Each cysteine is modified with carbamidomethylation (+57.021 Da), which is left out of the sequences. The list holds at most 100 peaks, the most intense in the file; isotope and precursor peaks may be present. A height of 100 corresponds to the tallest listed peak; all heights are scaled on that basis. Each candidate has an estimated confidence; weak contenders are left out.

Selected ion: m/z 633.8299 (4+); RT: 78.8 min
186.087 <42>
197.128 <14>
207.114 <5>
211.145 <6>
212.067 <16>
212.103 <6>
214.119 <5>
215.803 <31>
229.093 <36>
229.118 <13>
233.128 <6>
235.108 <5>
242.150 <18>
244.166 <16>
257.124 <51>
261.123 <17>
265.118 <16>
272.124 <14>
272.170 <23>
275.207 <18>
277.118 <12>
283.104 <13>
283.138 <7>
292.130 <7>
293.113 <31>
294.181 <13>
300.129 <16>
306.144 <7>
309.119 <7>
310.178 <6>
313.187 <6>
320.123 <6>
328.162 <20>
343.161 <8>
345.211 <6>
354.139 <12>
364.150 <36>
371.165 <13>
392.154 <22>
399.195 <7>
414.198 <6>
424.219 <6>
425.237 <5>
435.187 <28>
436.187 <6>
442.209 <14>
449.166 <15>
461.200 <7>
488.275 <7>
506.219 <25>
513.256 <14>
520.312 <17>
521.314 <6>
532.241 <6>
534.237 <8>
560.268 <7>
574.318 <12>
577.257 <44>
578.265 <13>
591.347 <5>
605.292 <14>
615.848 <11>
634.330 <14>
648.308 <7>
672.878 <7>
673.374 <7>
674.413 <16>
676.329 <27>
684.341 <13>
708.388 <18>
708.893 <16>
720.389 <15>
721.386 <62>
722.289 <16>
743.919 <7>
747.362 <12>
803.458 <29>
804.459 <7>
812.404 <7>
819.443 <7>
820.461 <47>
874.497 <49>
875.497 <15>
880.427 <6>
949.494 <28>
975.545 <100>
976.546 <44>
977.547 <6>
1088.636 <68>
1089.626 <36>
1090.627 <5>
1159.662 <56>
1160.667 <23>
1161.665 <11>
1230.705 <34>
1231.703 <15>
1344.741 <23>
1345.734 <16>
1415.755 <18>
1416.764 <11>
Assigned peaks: 242.15: int(AAV), 257.12: int(AAN), 272.12: int(EAA), 275.21: y2, 300.13: int(ANN), 306.14: b3, 313.19: int(AAVA), 328.16: int(AANA), 364.15: int(AYE), 371.17: int(AANN), 435.19: b4, 436.19: b4+i, 488.28: y9(2+), 506.22: b5, 577.26: b6, 578.27: b6+i, 615.85: y12(2+), 672.88: y13(2+), 673.37: y13(2+)+i, 674.41: y6, 676.33: b7, 708.39: y14(2+), 708.89: y14(2+)+i, 743.92: y15(2+), 747.36: b8, 803.46: y7, 804.46: y7+i, 874.50: y8, 875.50: y8+i, 975.55: y9, 976.55: y9+i, 977.55: y9+2i, 1088.64: y10, 1159.66: y11, 1160.67: y11+i, 1161.67: y11+2i, 1230.71: y12, 1231.70: y12+i, 1344.74: y13, 1345.73: y13+i, 1415.76: y14, 1416.76: y14+i
Top hit: AAYEAAVAANNAANAALTAENTAIKK
Confidence: very high
Elemental formula: C108H178N32O38
Calculated mass: 2531.2980 Da
Precursor mass error: -3.0 ppm
Matched intensity: 54%
Cleavages seen: 17 of 25
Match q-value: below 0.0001

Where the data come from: Taxonomy: Streptococcus mutans serotype C. Recorded for this sample: material: cytoplasmic membrane; medium: Terleckyj defined medium; genotype: srtA deletion. The proteins were cleaved with trypsin. These spectra were measured on Q Exactive HF.